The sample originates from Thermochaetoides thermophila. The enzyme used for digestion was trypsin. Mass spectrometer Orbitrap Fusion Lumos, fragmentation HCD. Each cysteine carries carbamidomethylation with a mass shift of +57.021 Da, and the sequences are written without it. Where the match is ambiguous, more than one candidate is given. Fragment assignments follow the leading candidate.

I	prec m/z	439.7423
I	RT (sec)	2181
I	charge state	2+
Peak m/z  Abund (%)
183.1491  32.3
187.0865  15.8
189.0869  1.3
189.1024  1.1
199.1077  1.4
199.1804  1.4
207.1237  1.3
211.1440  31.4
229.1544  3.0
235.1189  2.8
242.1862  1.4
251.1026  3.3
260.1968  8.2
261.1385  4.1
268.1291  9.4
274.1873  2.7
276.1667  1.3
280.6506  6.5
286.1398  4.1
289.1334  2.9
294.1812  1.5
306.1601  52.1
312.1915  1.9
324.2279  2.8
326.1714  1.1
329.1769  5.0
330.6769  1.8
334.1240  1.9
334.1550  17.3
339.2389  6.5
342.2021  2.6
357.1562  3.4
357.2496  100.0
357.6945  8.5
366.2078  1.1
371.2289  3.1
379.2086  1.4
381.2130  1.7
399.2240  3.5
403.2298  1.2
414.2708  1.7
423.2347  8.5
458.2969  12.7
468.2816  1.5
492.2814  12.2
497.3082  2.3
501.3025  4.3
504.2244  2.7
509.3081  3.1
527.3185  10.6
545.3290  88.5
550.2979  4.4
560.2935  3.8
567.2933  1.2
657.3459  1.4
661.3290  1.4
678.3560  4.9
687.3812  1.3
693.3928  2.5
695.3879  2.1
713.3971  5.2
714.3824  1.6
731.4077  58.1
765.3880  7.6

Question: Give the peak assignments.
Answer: [(260.1968, "y2"), (357.2496, "y3"), (458.2969, "y4"), (545.3290, "y5"), (731.4077, "y6"), (366.2078, "y6++"), (334.1550, "b2"), (242.1862, "y2-H2O"), (339.2389, "y3-H2O"), (527.3185, "y5-H2O"), (713.3971, "y6-H2O"), (714.3824, "y6-NH3"), (357.6945, "y6-NH3++"), (504.2244, "b4-H2O"), (306.1601, "a2"), (183.1491, "PL-CO internal"), (189.0869, "ST internal"), (199.1077, "TP internal"), (211.1440, "PL internal"), (268.1291, "STP-H2O internal"), (286.1398, "STP internal"), (294.1812, "TPL-H2O internal"), (312.1915, "TPL internal"), (399.2240, "STPL internal")]

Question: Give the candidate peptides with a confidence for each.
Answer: FWSTPLK (99%)

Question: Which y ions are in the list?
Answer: y2, y3, y4, y5 and y6.

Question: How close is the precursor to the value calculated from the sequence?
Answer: Taking 439.7422 as the calculated m/z, the error equals +0.3 ppm.

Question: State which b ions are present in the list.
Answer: b2.